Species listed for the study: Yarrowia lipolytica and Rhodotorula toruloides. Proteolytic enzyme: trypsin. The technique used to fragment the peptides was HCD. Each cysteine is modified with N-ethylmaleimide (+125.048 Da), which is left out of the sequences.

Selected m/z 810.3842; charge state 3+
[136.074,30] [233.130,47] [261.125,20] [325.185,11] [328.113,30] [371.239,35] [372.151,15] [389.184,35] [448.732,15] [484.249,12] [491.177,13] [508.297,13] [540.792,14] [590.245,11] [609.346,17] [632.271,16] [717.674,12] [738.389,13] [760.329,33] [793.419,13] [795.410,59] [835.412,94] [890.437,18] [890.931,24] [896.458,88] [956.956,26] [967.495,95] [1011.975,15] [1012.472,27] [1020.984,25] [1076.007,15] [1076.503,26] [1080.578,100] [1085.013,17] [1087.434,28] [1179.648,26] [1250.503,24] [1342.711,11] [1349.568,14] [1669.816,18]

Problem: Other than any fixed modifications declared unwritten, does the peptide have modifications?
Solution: Yes. To be listed: oxidation on M1.

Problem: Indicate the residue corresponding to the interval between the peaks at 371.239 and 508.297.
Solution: Observed difference: 137.058. Matching residue: histidine (H). Residue mass: 137.059.

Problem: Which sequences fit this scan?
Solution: M(+15.99)LQQDQPDDYVLATGETHPVR
Conf.: 0.99

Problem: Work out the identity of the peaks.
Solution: 371.239: y3, 508.297: y4, 609.346: y5, 738.389: y6, 795.410: y7, 896.458: y8, 448.732: y8 2+, 967.495: y9, 484.249: y9 2+, 1080.578: y10, 540.792: y10 2+, 1179.648: y11, 1342.711: y12, 1669.816: y15, 835.412: y15 2+, 956.956: y17 2+, 1020.984: y18 2+, 1085.013: y19 2+, 261.125: b2, 389.184: b3, 632.271: b5, 760.329: b6, 1087.434: b9, 1250.503: b10, 1349.568: b11, 890.437: y16-H2O 2+, 890.931: y16-NH3 2+, 1011.975: y18-H2O 2+, 1012.472: y18-NH3 2+, 1076.007: y19-H2O 2+, 1076.503: y19-NH3 2+, 325.185: b3-CH4SO, 233.130: a2, 328.113: int PDD, 372.151: int QQD, 491.177: int PDDY, 590.245: int PDDYV, 136.074: imm Y

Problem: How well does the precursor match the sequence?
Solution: m/z (calc) = 810.3849; error = -0.9 ppm.

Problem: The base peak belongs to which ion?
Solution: m/z 1080.578 represents y10, namely the last 10 residues (LATGETHPVR), charge 1+.

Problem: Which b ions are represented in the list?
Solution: b2, b3, b5, b6, b9, b10 and b11.

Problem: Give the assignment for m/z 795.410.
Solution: The signal at m/z 795.410 corresponds to y7, namely the last 7 residues (GETHPVR), charge 1+.